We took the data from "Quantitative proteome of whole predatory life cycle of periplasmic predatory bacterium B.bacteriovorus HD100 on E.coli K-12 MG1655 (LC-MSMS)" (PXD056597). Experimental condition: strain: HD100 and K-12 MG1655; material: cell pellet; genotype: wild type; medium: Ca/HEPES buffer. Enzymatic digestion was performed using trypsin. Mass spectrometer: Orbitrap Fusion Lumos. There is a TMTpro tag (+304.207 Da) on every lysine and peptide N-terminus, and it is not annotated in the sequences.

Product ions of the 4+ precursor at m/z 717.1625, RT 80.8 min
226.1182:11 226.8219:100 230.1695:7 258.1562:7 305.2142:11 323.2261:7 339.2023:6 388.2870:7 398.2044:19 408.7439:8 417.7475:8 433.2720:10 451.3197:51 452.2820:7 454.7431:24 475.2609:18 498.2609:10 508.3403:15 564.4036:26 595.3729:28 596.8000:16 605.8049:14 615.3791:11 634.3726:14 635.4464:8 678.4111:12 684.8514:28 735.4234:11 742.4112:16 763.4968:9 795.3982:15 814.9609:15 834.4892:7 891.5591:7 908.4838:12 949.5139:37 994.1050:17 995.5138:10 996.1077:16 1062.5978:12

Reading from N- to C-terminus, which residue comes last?
It is lysine (K).

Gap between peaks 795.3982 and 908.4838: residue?
It works out to 113.0856, which fits leucine or isoleucine (L/I) (residue mass 113.0841).

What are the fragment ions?
451.32 (y1), 564.40 (y2), 635.45 (y3), 763.50 (y4), 891.56 (y5), 615.38 (y8^2), 433.27 (b1), 795.40 (b4), 908.48 (b5), 995.51 (b6), 339.20 (int PQL), 305.21 (cleaved tag)

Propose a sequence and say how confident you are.
* QTM(ox)NLSQSLVITPQLQQAIK [99%]

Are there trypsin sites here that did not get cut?
Missed sites: 0.

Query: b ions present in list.
b1, b4, b5 and b6.